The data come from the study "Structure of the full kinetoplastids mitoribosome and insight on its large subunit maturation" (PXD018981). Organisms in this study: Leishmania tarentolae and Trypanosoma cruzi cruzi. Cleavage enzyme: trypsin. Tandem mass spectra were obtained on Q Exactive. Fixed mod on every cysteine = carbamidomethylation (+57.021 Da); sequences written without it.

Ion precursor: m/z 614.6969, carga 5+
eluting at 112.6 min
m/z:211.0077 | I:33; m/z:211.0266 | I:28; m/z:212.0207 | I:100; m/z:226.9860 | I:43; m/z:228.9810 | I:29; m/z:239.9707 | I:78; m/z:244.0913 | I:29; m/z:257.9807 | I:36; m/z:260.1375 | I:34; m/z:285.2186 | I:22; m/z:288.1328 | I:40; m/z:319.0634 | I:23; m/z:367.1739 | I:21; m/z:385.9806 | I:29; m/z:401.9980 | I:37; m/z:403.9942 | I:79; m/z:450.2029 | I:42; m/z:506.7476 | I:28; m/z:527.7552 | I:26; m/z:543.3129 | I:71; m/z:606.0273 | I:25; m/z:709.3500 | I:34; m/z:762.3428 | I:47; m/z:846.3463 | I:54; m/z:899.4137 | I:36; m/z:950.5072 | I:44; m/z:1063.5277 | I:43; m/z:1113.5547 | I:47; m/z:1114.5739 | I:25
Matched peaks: y5 (543.31), b7 (846.35), y9 (950.51), y10 (1113.55)
Top candidate: SPTWMNEVPETRYDHLYGVNHPDIAK
Confidence: low, 60%
Alternatives: -